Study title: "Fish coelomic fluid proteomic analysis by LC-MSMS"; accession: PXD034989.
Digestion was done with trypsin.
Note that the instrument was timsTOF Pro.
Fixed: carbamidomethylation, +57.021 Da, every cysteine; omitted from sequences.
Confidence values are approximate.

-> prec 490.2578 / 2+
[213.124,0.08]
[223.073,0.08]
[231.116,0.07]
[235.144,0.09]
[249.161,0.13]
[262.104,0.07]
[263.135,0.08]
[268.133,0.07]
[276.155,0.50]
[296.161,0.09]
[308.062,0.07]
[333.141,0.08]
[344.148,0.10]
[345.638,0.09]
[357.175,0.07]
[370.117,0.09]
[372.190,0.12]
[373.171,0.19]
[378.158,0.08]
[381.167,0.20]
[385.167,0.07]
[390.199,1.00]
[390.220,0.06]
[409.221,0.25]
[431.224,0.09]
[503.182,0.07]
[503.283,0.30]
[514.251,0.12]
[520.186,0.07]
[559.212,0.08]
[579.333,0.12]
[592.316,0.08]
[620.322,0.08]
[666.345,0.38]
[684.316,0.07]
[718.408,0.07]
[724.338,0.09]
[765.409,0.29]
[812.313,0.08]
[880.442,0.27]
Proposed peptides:
1) VDVYINEK (confidence 99%)
Mods: none
Calculated monoisotopic mass: 978.5022 Da
Backbone bonds with an ion: 6 of 7
Observed mass: 978.501 Da
Stretches of unproven order: E7-K8
Identified fragments: 276.155 y2 +EK | 390.199 y3 +N | 503.283 y4 +I | 666.345 y5 +Y | 765.409 y6 +V | 880.442 y7 +D | 372.190 y3-H2O | 373.171 y3-NH3 | 296.161 b3-H2O | 357.175 int. INE